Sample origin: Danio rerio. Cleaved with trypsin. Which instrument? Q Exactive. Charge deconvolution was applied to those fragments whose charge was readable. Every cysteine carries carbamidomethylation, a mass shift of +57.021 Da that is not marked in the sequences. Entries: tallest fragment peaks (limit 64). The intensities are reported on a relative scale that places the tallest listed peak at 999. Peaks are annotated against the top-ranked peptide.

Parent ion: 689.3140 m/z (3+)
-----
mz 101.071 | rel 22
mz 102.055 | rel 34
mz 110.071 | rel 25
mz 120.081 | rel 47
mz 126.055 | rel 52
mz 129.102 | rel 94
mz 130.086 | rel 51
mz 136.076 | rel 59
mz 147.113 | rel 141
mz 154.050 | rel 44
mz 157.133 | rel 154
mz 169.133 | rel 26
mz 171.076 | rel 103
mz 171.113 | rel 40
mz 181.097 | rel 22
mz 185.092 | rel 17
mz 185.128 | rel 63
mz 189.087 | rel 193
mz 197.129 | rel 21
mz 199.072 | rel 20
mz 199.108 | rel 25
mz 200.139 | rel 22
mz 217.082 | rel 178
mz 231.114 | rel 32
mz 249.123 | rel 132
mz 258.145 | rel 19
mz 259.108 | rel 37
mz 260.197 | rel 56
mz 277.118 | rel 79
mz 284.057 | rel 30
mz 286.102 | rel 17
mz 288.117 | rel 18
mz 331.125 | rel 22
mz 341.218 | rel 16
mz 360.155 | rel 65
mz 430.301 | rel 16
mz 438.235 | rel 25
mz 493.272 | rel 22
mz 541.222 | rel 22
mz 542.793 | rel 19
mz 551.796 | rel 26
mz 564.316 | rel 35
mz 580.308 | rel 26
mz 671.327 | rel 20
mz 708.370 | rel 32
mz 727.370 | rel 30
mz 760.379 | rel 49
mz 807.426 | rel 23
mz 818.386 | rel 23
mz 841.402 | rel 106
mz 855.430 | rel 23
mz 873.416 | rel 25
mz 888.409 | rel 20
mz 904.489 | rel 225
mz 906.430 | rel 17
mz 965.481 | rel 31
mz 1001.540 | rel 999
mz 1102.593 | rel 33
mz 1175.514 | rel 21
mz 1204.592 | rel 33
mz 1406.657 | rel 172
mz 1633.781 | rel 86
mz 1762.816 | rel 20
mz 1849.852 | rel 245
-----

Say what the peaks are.
y(16)+ at 1849.852, a(2)+ at 189.087, b(2)+ at 217.082, y(12)+ at 1406.657, y(1)+ at 147.113, y(1)-H2O+ at 129.102, y(14)+ at 1633.781, y(2)+ at 260.197, y(1)-NH3+ at 130.086, y(13)++ at 760.379, Imm-E at 102.055, y(10)+ at 1204.592, y(7)++ at 438.235, SEN internal at 331.125, y(15)+ at 1762.816, b(2)-H2O+ at 199.072, b(3)-H2O+ at 286.102, y(4)+ at 430.301

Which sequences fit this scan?
SESENLSDAEERCEGLIK (confident)

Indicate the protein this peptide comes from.
Myosin heavy chain, fast skeletal muscle (zgc:66156, A0AB32TF38), residues 896 to 913 (other genes whose proteins hold it: 5).

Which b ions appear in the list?
b2.

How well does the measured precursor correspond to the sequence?
Calc. m/z 689.3163, error -3.3 ppm.